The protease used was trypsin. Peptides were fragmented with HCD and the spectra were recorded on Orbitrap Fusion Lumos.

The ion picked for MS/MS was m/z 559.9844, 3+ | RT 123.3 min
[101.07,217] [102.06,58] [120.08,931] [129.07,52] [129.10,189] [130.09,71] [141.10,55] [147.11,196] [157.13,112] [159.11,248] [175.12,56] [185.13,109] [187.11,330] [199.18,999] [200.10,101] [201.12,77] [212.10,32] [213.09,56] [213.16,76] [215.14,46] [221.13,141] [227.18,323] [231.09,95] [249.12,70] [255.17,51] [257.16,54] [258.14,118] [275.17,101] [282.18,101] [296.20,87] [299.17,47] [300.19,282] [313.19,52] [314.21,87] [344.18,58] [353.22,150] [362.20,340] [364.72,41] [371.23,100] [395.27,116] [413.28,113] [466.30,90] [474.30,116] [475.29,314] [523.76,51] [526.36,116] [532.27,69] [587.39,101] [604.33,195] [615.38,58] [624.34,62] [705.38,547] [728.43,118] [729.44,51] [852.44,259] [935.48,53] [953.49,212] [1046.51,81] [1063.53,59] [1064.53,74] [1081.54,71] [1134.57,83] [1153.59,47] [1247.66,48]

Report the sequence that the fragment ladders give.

Converting the precursor at m/z 559.9844 (3+) to neutral mass gives 1676.931 Da.

The y ions, taken from the C-terminus, build up from water plus a proton (19.018):
y1 147.11: +128.09 = K
y2 275.17: +128.06 = Q
y3 362.20: +87.03 = S
y4 475.29: +113.09 = L/I
y5 604.33: +129.04 = E
y6 705.38: +101.05 = T
y7 852.44: +147.06 = F
y8 953.49: +101.05 = T
y9 1081.54: +128.05 = Q
From the last y ion up to MH+: 596.40 = a gap of unknown composition

b series, reading in from the N-terminus, initial value a proton (1.007):
b2 227.18: +226.17 = tentatively L/I + L/I
b3 314.21: +87.03 = S
b4 413.28: +99.07 = V
b5 526.36: +113.08 = L/I

Joining the ladders at b 526.36 and y 1081.54: 71.05 = A

Reading, N- to C-terminus: {226.17}SVLAQTFTELSQK (unresolved stretches are given as masses). L stands for leucine or isoleucine, which have the same mass.

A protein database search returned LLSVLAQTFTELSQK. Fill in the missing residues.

LL accounts for the 226.17 gap (calc. 226.168).
The whole peptide comes to 1676.935 Da, against 1676.931 measured.

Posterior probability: 99%
Matched peaks:
101.07 immonium Q
102.06 immonium E
120.08 immonium F
129.10 y1-H2O
130.09 y1-NH3
147.11 y1
157.13 int. LA-CO
159.11 int. SV-CO
185.13 int. LA
187.11 int. SV
199.18 a2
200.10 int. AQ
201.12 int. LS
213.16 int. VL
221.13 int. TF-CO
227.18 b2
249.12 int. TF
257.16 y2-H2O
258.14 y2-NH3
275.17 y2
282.18 int. LSV-H2O
296.20 b3-H2O
300.19 int. LSV
313.19 int. LAQ
314.21 b3
344.18 y6-H2O 2+
362.20 y3
371.23 int. SVLA
395.27 b4-H2O
413.28 b4
475.29 y4
526.36 b5
532.27 y9-H2O 2+
604.33 y5
624.34 y11-H2O 2+
705.38 y6
852.44 y7
935.48 y8-H2O
953.49 y8
1063.53 y9-H2O
1064.53 y9-NH3
1081.54 y9
1134.57 y10-H2O
1247.66 y11-H2O